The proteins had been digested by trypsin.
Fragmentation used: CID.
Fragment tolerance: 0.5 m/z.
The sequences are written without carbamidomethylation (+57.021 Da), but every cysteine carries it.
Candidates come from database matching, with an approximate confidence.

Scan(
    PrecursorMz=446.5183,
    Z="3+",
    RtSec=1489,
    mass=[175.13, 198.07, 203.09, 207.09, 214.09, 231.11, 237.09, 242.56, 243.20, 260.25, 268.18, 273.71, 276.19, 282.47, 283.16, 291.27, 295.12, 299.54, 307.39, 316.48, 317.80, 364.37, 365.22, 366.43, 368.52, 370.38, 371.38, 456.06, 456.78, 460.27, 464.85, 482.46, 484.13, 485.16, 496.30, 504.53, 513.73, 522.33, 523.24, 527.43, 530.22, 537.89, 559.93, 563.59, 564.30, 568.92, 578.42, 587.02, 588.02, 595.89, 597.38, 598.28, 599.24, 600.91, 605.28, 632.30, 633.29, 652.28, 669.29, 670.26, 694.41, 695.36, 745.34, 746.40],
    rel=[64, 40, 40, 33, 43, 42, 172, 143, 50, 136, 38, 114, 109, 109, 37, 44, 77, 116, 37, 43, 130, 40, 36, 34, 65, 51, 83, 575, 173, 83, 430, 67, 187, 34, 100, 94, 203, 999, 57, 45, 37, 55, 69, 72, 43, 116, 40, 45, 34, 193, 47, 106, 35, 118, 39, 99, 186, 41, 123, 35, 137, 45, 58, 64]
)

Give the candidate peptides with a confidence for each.
M(ox)M(ox)DQMANHATR
Estimated probability: 98%

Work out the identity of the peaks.
ion	m/z
y1	175.13
y2	276.19
b2	295.12
y5++	299.54
y8++	464.85
y4	484.13
y4 isotope	485.16
b8++	496.30
y9++	522.33
y10++	595.89
y5	598.28
y5 isotope	599.24
y6	669.29
y6 isotope	670.26

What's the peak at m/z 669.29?
m/z 669.29 is due to y6, that is, the last 6 residues (ANHATR), charge 1+.

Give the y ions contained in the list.
y1, y2, y4, y5, y6, y8, y9 and y10.

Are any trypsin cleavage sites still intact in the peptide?
No missed cleavages.